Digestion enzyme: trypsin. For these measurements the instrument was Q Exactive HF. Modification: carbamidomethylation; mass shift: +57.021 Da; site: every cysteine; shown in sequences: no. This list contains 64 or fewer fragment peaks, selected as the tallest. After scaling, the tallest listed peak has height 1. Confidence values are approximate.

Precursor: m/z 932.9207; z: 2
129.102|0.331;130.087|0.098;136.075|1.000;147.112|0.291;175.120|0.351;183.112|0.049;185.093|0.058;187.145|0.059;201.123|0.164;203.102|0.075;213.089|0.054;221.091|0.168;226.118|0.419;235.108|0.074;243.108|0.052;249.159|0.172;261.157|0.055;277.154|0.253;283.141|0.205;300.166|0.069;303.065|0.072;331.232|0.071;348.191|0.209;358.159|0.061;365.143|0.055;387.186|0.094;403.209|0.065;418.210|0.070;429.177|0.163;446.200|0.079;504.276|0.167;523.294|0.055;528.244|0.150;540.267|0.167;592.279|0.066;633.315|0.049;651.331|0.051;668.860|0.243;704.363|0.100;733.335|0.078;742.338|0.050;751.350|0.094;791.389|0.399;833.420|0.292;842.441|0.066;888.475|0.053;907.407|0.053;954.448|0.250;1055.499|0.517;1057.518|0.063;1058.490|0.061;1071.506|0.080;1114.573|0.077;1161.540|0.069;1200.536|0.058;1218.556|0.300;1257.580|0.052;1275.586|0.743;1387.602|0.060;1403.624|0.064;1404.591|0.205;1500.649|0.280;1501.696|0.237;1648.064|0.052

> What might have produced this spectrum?
YSNPQGYTYSAETVER
Confidence: 99%

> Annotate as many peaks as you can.
immonium Y = 136.075 | y1 = 175.120 | int(TV-H2O) = 183.112 | int(TV) = 201.123 | int(GY) = 221.091 | int(PQ) = 226.118 | int(PQG) = 283.141 | b3 = 365.143 | int(PQGY) = 446.200 | y4 = 504.276 | y9(2+) = 528.244 | y5 = 633.315 | y6 = 704.363 | y13-NH3(2+) = 742.338 | y7 = 791.389 | y8 = 954.448 | y9 = 1055.499 | y10-H2O = 1200.536 | y10 = 1218.556 | y11-H2O = 1257.580 | y11 = 1275.586 | y12 = 1403.624